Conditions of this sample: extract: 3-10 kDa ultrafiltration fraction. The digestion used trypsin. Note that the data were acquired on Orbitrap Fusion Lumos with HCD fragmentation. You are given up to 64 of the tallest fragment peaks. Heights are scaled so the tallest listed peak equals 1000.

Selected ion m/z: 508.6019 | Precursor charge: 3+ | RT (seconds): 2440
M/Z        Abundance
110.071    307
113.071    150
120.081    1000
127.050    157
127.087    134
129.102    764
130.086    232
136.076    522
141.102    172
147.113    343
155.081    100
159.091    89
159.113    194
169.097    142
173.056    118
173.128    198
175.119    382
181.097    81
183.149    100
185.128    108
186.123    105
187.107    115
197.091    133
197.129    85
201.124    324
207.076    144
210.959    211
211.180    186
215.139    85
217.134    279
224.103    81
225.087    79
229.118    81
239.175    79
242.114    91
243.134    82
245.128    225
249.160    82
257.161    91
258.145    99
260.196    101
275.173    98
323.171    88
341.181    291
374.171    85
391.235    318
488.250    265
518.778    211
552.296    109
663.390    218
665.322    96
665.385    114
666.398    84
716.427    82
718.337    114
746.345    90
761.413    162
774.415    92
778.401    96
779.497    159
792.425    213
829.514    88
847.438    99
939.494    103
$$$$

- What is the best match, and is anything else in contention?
  [Delta:H(2)C(2)]-QSVFPFESGKPFK [90%]

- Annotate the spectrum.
  imm. F = 120.081, a1 = 127.087, y1-H2O = 129.102, y1-NH3 = 130.086, y1 = 147.113, b1 = 155.081, b2-H2O = 224.103, b2-NH3 = 225.087, b2 = 242.114, b3-H2O = 323.171, b3 = 341.181, int(PFE) = 374.171, y3 = 391.235, b4 = 488.250, y9^2+ = 518.778, y7-H2O = 774.415, y7 = 792.425, y8 = 939.494

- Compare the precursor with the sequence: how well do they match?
  The deviation from the calculated m/z of 508.6013 is +1.2 ppm.